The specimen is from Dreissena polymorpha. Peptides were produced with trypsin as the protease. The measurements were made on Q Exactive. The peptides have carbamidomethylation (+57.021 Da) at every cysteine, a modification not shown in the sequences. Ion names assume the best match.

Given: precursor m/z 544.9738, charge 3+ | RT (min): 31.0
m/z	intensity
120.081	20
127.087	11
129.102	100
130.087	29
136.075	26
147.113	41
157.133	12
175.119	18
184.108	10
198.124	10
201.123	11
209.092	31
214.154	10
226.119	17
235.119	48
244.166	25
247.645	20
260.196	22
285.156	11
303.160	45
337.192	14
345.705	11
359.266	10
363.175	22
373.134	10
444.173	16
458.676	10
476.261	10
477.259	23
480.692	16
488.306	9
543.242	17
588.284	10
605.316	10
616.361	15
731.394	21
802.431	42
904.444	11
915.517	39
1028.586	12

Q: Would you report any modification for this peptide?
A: No modifications to list.

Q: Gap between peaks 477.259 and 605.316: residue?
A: The gap is 128.057, which matches glutamine (Q), residue mass 128.059.

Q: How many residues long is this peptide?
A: The peptide has 14 residues.

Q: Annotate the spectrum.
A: 147.113 y1 +K, 260.196 y2 +I, 359.266 y3 +V, 488.306 y4 +E, 616.361 y5 +Q, 731.394 y6 +D, 802.431 y7 +A, 915.517 y8 +L, 1028.586 y9 +I, 477.259 b4, 605.316 b5 +Q, 303.160 b5(2+), 129.102 y1-H2O, 130.087 y1-NH3, 226.119 b2-NH3, 588.284 b5-NH3, 235.119 PH internal, 363.175 PHQ internal, 373.134 DQE internal, 444.173 ADQE internal, 476.261 PHQI internal

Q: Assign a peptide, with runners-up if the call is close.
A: NKPHQILADQEVIK
Confidence: confident

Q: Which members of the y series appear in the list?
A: y1, y2, y3, y4, y5, y6, y7, y8 and y9.